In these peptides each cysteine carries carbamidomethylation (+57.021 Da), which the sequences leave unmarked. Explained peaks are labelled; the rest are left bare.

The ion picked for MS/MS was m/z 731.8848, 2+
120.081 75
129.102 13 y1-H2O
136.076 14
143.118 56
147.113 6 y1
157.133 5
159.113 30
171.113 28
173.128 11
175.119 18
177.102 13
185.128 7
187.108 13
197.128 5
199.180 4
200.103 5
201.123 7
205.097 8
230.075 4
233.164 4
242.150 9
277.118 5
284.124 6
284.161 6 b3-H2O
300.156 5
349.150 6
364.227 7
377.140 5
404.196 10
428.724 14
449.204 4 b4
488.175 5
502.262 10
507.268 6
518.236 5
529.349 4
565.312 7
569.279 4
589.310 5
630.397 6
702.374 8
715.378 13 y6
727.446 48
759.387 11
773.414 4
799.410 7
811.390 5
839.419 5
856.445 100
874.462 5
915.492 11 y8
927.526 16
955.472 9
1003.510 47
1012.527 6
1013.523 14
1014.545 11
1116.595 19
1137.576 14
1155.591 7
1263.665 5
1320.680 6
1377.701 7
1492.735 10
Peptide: STLM[Oxidation]VSLPADWVK (probable, 90%)
Modified residues: oxidation on M4
Elemental formula: C66H107N15O20S
Share of listed intensity explained: 6%
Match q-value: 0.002
Stretches of unproven order: S1-M4, S6-L7, P8-V12
Another precursor seems to contribute: IGEILGLHEDQLTALSTPER, 3+, precursor 731.39. Ions: b2 (171.113), y1 (175.119), b3 (300.156), y4 (502.262), y6 (702.374), y7 (773.414), y8 (874.462)

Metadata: Sample conditions: organism: Metallosphaera javensis and Candidatus Micrarchaeota ARM-1; material: whole cells; treatment: co-culture with symbiont ARM-1. Digestion: trypsin. Instrument: Orbitrap Exploris 480; fragmentation: HCD.